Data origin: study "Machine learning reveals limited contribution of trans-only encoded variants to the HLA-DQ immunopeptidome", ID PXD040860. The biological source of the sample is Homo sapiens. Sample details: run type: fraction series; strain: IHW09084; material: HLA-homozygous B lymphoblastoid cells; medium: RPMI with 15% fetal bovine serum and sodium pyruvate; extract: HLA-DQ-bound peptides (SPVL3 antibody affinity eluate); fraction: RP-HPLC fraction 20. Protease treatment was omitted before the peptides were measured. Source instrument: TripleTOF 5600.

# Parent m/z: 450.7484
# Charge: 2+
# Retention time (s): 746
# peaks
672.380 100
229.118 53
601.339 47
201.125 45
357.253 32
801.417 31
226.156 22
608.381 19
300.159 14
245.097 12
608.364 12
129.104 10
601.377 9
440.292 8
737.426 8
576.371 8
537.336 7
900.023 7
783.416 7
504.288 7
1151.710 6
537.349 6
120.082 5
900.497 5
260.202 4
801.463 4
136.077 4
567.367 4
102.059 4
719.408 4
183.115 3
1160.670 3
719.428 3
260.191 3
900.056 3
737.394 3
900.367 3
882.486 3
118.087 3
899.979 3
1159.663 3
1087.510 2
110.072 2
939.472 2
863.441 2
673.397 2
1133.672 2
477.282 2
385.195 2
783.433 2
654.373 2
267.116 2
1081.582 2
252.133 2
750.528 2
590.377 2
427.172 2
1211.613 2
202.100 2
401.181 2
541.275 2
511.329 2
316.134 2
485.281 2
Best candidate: VEAPM[Oxidation]PKL
Est. probability: 0.99
Runners-up: none found
Modifications: oxidation on M5
Calculated monoisotopic mass: 899.4786 Da
Precursor mass error: +4.0 ppm
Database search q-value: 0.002
Protein: Heat shock protein beta-1 (HSPB1, P04792)
Position in protein: 165-172
Organism: Homo sapiens
Order not shown by the fragments: none
Assigned peaks:
* 672.380 = y6
* 229.118 = b2
* 601.339 = y5
* 201.125 = a2
* 357.253 = y3
* 801.417 = y7
* 226.156 = int PK
* 608.381 = y6-CH4SO
* 300.159 = b3
* 245.097 = int PM[Oxidation]
* 440.292 = y4-CH4SO
* 737.426 = y7-CH4SO
* 783.416 = y7-H2O
* 504.288 = y4
* 900.497 = parent
* 260.202 = y2
* 385.195 = b7^2
* 316.134 = int APM[Oxidation]